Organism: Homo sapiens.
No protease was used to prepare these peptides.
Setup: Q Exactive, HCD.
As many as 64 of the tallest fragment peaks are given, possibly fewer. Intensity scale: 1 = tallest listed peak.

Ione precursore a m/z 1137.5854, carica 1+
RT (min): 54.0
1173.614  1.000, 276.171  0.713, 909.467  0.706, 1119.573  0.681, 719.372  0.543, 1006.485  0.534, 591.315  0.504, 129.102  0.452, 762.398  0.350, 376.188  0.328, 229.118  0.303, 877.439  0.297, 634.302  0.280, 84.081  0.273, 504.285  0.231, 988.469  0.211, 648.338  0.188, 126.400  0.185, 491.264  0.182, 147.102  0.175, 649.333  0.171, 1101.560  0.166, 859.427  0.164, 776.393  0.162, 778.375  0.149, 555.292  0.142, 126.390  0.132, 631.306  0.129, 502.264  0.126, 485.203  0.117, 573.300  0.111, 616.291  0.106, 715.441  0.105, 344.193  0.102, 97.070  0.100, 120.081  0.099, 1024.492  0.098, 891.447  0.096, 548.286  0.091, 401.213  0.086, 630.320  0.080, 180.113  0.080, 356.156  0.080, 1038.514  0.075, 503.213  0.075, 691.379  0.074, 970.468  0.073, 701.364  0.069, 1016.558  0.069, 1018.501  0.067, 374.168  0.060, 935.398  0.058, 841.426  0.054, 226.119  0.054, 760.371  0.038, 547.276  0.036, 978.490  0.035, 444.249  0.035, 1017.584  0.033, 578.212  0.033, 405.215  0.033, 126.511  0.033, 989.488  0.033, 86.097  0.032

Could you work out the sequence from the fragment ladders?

The neutral mass is 1136.578 Da for the 1+ precursor at m/z 1137.5854.

Stepping through the y ions from the C-terminus, beginning from water plus a proton (19.018):
y ion 547.276: +528.258 = a stretch of undetermined residues
y ion 634.302: +87.026 = S
y ion 762.398: +128.096 = K
y ion 909.467: +147.069 = F
y ion 1038.514: +129.047 = E
Subtracting the last y ion from MH+: 99.07 = V

b ladder, starting at 1.007 for a proton, read from the N-terminus:
b2 229.118: +228.111 = a gap that may be D + L/I, or E + V, or M + P (this step gives no order)
b3 376.188: +147.070 = F
b4 504.285: +128.097 = K
b5 591.315: +87.030 = S
b6 648.338: +57.023 = G
b7 719.372: +71.034 = A
b8 776.393: +57.021 = G
b9 877.439: +101.046 = T
b10 1006.485: +129.046 = E
Final b -> MH+ less water: 113.09 = L/I

Sequence matched: VEFKSGAGTEL (theoretical mass 1136.571 Da). These steps cannot tell L from I.

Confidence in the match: probable, 90%
Ions assigned: 84.081 = imm(K-NH3); 86.097 = imm(L/I); 120.081 = imm(F); 229.118 = b2; 276.171 = int FK; 344.193 = int KSGA; 376.188 = b3; 405.215 = int EFK; 504.285 = b4; 547.276 = y6; 573.300 = b5-H2O; 591.315 = b5; 616.291 = y7-H2O; 630.320 = b6-H2O; 631.306 = b6-NH3; 634.302 = y7; 648.338 = b6; 691.379 = a7; 701.364 = b7-H2O; 719.372 = b7; 762.398 = y8; 776.393 = b8; 859.427 = b9-H2O; 877.439 = b9; 891.447 = y9-H2O; 909.467 = y9; 978.490 = a10; 988.469 = b10-H2O; 1006.485 = b10; 1038.514 = y10; 1119.573 = precursor-H2O